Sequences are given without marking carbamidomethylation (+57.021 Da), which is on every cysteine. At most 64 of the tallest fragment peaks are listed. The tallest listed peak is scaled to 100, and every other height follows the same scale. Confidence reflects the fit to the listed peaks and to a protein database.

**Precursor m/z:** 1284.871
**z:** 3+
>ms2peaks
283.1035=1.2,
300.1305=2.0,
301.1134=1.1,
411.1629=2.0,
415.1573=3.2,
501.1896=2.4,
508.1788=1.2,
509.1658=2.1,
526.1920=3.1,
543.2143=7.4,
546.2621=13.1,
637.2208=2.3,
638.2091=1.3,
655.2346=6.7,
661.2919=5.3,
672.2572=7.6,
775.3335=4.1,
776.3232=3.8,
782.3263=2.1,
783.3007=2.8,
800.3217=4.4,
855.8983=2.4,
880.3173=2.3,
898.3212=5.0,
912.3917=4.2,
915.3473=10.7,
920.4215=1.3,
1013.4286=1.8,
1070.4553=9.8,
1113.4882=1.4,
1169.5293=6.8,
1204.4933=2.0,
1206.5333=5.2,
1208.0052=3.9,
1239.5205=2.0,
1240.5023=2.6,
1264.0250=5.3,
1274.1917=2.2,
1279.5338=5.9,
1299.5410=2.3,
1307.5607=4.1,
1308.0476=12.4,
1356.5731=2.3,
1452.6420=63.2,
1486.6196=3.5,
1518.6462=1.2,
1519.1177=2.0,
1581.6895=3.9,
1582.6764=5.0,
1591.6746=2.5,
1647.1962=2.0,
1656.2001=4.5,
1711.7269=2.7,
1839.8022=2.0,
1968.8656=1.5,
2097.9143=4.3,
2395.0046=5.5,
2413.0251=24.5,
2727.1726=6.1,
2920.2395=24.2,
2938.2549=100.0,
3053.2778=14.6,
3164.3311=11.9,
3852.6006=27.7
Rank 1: DQGNQEQDPNISN(+0.98)GEEEEEKEPGEVGTHNDNQER - 0.65
Measured neutral mass: 3851.591 Da
Fragment matches:
m/z 546.2621: y4
m/z 661.2919: y5
m/z 775.3335: y6
m/z 912.3917: y7
m/z 1013.4286: y8
m/z 1070.4553: y9
m/z 1169.5293: y10
m/z 1452.6420: y13
m/z 1581.6895: y14
m/z 1113.4882: y19 2+
m/z 1264.0250: y22 2+
m/z 1307.5607: y23 2+
m/z 2727.1726: y24
m/z 2938.2549: y26
m/z 3053.2778: y27
m/z 301.1134: b3
m/z 415.1573: b4
m/z 543.2143: b5
m/z 672.2572: b6
m/z 800.3217: b7
m/z 915.3473: b8
m/z 1239.5205: b11
m/z 2395.0046: y21-NH3
m/z 2920.2395: y26-H2O
m/z 1518.6462: y27-NH3 2+
m/z 3164.3311: y28-NH3
m/z 1582.6764: y28-NH3 2+
m/z 1647.1962: y29-NH3 2+
m/z 283.1035: b3-H2O
m/z 526.1920: b5-NH3
m/z 655.2346: b6-NH3
m/z 783.3007: b7-NH3
m/z 898.3212: b8-NH3
m/z 1240.5023: b22-H2O 2+
m/z 3852.6006: parent
m/z 300.1305: int. QGN

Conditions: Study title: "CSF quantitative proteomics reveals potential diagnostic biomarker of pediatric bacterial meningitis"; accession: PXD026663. The biological source of the sample is Homo sapiens. The sample: material: cerebrospinal fluid. The peptides result from digestion with trypsin. The mass spectrometer used for acquisition was Q Exactive. Charge deconvolution was applied to those fragments whose charge was readable.